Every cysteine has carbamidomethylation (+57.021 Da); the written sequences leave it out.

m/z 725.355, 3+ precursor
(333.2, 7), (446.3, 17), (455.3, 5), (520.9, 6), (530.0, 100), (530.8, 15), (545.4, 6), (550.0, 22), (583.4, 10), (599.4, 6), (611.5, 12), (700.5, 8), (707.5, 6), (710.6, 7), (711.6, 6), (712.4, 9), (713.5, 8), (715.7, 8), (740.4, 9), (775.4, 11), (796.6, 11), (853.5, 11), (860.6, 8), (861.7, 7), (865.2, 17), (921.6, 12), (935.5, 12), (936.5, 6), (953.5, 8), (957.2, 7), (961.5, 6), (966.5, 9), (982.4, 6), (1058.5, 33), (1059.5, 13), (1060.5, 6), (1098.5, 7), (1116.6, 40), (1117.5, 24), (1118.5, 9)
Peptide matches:
1) LVLEGAN(deam)GPTYPDADDVLASR (fairly high, 90%)
PTMs: deamidation on N7
Molecular formula: C94H148N24O35
Share of listed intensity explained: 77%
Fragment annotation:
(333.2, 7) = y3, (446.3, 17) = y4, (455.3, 5) = b4, (520.9, 6) = y10-H2O++, (530.0, 100) = y10++, (530.8, 15) = unassigned, (545.4, 6) = y5, (550.0, 22) = b11-H2O++, (583.4, 10) = b6, (599.4, 6) = unassigned, (611.5, 12) = y11++, (700.5, 8) = b14++, (707.5, 6) = unassigned, (710.6, 7) = y13++, (711.6, 6) = unassigned, (712.4, 9) = unassigned, (713.5, 8) = unassigned, (715.7, 8) = unassigned, (740.4, 9) = unassigned, (775.4, 11) = y7, (796.6, 11) = y15++, (853.5, 11) = unassigned, (860.6, 8) = y17++, (861.7, 7) = unassigned, (865.2, 17) = b17++, (921.6, 12) = b18++, (935.5, 12) = b10-H2O, (936.5, 6) = unassigned, (953.5, 8) = b10, (957.2, 7) = b19++, (961.5, 6) = y9, (966.5, 9) = unassigned, (982.4, 6) = unassigned, (1058.5, 33) = y10, (1059.5, 13) = y10 13C, (1060.5, 6) = unassigned, (1098.5, 7) = b11-H2O, (1116.6, 40) = b11, (1117.5, 24) = b11 13C, (1118.5, 9) = unassigned

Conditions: Peptides were generated by digestion with trypsin. Instrument for these spectra: LTQ Orbitrap Velos. Fragment m/z values are accurate only to about 0.5.